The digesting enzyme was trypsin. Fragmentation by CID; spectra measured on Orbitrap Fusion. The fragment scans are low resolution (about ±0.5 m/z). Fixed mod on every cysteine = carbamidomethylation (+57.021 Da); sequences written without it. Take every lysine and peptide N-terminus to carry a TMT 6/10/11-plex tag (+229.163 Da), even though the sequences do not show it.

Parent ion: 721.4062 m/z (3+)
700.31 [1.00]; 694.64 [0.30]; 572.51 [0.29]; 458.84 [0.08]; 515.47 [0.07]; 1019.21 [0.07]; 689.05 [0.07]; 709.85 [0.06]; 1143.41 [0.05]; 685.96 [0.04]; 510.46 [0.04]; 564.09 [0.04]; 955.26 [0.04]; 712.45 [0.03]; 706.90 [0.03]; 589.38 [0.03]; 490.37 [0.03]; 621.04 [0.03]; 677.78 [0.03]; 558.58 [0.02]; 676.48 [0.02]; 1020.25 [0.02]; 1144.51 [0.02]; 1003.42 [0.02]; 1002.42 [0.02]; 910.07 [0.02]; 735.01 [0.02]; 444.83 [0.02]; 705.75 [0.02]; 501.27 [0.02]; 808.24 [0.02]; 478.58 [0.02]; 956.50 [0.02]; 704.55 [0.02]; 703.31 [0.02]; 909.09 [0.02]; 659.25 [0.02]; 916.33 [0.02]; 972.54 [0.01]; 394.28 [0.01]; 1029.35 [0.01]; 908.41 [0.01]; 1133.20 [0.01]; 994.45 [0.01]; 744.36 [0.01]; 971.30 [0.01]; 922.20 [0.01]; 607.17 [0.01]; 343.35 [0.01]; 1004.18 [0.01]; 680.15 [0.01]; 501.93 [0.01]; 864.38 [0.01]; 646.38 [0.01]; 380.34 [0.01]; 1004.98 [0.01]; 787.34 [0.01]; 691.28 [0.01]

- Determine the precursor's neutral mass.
  The neutral mass is 2161.197 Da, from (m/z − 1.00728) × 3.

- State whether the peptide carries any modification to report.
  Yes. On the peptide: oxidation on M13.

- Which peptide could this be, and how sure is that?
  KSLELNPNNSTAM[Oxidation]LR [99%]

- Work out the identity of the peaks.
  {"572.51": "b6^2", "458.84": "b4^2", "1019.21": "y9", "1143.41": "b6", "677.78": "b8^2", "1020.25": "y9 M+1", "1144.51": "b6 M+1"}

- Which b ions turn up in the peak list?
  b4, b6 and b8.